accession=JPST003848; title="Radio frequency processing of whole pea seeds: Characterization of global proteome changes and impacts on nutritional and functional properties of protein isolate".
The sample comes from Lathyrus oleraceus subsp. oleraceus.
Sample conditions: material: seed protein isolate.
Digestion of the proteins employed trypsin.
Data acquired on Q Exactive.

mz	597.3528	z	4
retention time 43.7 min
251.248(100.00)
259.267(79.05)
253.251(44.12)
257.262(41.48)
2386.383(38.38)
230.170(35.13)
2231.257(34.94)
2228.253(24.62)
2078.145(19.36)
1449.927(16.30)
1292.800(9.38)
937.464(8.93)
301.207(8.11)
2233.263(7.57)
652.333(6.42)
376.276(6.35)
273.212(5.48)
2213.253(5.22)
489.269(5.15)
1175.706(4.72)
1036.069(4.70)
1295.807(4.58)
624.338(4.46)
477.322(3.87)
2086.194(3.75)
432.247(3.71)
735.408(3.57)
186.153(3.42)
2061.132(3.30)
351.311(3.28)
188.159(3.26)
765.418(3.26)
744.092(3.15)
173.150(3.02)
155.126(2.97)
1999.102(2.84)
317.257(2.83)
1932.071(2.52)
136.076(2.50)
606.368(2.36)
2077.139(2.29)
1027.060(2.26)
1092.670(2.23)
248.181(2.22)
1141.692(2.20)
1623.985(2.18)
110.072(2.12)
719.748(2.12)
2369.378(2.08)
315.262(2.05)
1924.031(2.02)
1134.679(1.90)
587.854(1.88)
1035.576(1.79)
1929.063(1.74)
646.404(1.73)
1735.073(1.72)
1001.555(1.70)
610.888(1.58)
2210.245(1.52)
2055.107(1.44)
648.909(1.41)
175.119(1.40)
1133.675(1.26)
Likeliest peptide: [+229.1629]-AMGYLGDK[+229.1629]K[+229.1629]EETK[+229.1629] [90%]
Modified residues: a TMT 6/10/11-plex tag on the N-terminus, a TMT 6/10/11-plex tag on K8, a TMT 6/10/11-plex tag on K9 and a TMT 6/10/11-plex tag on K13
Calculated monoisotopic mass: 2385.3749 Da
Backbone bonds with an ion: 11 of 12
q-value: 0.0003
Protein match: Late embryogenesis abundant protein ECP63-like domain-containing protein (KIW84_062107, A0A9D5A5D8)
Protein's organism: Pisum sativum
Observed mass: 2385.382 Da
Residues whose order the peaks leave open: G6-D7
What each peak is:
251.248(100.00) (n/a)
259.267(79.05) (n/a)
253.251(44.12) (n/a)
257.262(41.48) (n/a)
2386.383(38.38) (p)
230.170(35.13) (intact tag)
2231.257(34.94) (n/a)
2228.253(24.62) (n/a)
2078.145(19.36) (n/a)
1449.927(16.30) (y6)
1292.800(9.38) (n/a)
937.464(8.93) (b7)
301.207(8.11) (b1)
2233.263(7.57) (n/a)
652.333(6.42) (b4)
376.276(6.35) (y1)
273.212(5.48) (a1)
2213.253(5.22) (n/a)
489.269(5.15) (b3)
1175.706(4.72) (n/a)
1036.069(4.70) (n/a)
1295.807(4.58) (n/a)
624.338(4.46) (a4)
477.322(3.87) (y2)
2086.194(3.75) (y12)
432.247(3.71) (b2)
735.408(3.57) (y4)
186.153(3.42) (n/a)
2061.132(3.30) (n/a)
351.311(3.28) (n/a)
188.159(3.26) (n/a)
765.418(3.26) (b5)
744.092(3.15) (n/a)
173.150(3.02) (n/a)
155.126(2.97) (n/a)
1999.102(2.84) (n/a)
317.257(2.83) (n/a)
1932.071(2.52) (n/a)
136.076(2.50) (Y immonium)
606.368(2.36) (y3)
2077.139(2.29) (n/a)
1027.060(2.26) (n/a)
1092.670(2.23) (y5)
248.181(2.22) (n/a)
1141.692(2.20) (n/a)
1623.985(2.18) (n/a)
110.072(2.12) (n/a)
719.748(2.12) (n/a)
2369.378(2.08) (n/a)
315.262(2.05) (n/a)
1924.031(2.02) (n/a)
1134.679(1.90) (n/a)
587.854(1.88) (n/a)
1035.576(1.79) (n/a)
1929.063(1.74) (n/a)
646.404(1.73) (n/a)
1735.073(1.72) (y9)
1001.555(1.70) (n/a)
610.888(1.58) (n/a)
2210.245(1.52) (n/a)
2055.107(1.44) (n/a)
648.909(1.41) (n/a)
175.119(1.40) (n/a)
1133.675(1.26) (n/a)